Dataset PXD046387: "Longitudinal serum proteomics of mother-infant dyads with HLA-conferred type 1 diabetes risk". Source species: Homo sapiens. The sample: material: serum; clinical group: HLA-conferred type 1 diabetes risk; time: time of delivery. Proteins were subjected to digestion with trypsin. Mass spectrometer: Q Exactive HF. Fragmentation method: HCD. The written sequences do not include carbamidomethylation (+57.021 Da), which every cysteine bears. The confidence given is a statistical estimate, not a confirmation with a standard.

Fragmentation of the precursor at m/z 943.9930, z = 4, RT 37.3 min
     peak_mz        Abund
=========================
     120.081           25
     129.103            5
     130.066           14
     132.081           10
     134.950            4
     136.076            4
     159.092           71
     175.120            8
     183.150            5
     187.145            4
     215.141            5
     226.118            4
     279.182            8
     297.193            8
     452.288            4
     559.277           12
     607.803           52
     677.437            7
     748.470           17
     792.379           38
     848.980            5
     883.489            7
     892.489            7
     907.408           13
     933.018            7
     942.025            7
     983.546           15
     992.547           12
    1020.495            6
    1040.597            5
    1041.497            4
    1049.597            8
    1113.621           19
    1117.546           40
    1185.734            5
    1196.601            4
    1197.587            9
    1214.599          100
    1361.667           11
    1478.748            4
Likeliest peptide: KPAPVALAPQVLGHTTDSVTLEWFPPIDGHFFER, probability 0.99
Mass error: +0.4 ppm
Bonds covered: 18 of 33
From protein: Pappalysin-1 (PAPPA, Q13219)
Neutral mass: 3771.943 Da
Order not fixed by the main ion series: K1-A3, P4-L7, P9-L12, G13-H14, T15-D17, L21-E22, G29-F31, F32-E33
Peak annotations:
175.120	y1
226.118	y3^2
792.379	y6
907.408	y7
1020.495	y8
1117.546	y9
559.277	y9^2
1214.599	y10
607.803	y10^2
1361.667	y11
1197.587	y20^2
297.193	b3
677.437	b7
748.470	b8
1185.734	b12
848.980	b17^2
892.489	b18^2
942.025	b19^2
992.547	b20^2
1113.621	b22^2
1196.601	y10-18
279.182	b3-18
883.489	b18-18^2
933.018	b19-18^2
983.546	b20-18^2
187.145	int(TL-28)
215.141	int(TL)
452.288	int(PVALA)
120.081	immonium F
159.092	immonium W